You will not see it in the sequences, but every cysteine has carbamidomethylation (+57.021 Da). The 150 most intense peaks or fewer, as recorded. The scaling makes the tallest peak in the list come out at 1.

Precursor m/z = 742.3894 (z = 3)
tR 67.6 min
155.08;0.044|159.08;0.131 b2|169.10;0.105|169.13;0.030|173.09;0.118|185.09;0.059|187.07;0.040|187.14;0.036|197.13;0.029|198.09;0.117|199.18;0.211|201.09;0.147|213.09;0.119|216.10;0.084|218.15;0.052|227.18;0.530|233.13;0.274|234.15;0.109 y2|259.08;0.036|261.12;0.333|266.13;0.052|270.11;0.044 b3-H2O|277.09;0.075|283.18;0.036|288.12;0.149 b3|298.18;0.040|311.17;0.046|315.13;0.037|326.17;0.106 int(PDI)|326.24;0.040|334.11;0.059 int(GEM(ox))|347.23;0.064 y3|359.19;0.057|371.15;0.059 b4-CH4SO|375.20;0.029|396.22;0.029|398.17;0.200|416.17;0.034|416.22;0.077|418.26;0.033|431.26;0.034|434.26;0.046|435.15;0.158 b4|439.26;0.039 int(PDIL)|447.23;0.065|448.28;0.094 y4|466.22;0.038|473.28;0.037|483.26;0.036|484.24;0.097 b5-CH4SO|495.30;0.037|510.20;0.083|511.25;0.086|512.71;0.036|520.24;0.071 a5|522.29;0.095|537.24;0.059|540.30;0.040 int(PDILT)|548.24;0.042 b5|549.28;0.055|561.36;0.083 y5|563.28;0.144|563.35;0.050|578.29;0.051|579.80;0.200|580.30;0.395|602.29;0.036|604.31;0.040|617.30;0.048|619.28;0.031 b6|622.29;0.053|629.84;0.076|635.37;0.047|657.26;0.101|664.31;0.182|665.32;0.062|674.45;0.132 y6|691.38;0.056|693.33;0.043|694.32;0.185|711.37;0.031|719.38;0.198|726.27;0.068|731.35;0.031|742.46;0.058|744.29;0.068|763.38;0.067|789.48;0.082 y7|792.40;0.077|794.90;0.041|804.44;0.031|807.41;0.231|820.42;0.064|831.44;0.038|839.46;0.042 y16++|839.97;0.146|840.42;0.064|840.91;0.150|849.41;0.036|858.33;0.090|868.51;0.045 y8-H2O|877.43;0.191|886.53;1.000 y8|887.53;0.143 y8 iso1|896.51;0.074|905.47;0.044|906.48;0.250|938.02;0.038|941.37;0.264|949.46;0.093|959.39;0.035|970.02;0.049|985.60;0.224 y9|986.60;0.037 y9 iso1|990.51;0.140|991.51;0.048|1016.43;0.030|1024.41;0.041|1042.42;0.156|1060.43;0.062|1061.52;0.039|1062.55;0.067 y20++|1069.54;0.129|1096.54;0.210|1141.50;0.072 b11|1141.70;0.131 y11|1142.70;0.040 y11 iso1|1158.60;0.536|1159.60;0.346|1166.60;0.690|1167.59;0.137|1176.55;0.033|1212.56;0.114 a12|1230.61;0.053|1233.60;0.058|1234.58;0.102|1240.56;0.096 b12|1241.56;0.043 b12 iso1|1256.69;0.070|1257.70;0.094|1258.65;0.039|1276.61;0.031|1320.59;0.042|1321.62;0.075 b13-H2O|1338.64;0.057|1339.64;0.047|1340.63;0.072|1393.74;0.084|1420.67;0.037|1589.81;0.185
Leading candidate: TGEM(ox)IAVNHDGVVPDILTLSK
Assignment confidence: 0.99
PTMs: oxidation on M4
Bond coverage: 16 of 20
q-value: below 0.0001
From protein: 2,2-dialkylglycine decarboxylase (SMACR_07315, A0A8S8ZDS0)
Location: 340-360

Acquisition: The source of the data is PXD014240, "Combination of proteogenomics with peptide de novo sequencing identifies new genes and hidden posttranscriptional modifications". Material from Sordaria macrospora was analysed. Recorded for this sample: strain: R19027 (wild type); genotype: wild type; genome: PRJNA391581; material: mycelium; time: 7 days; medium: BMM liquid medium; method: trypsin digestion, pH 8. Proteins were digested with trypsin.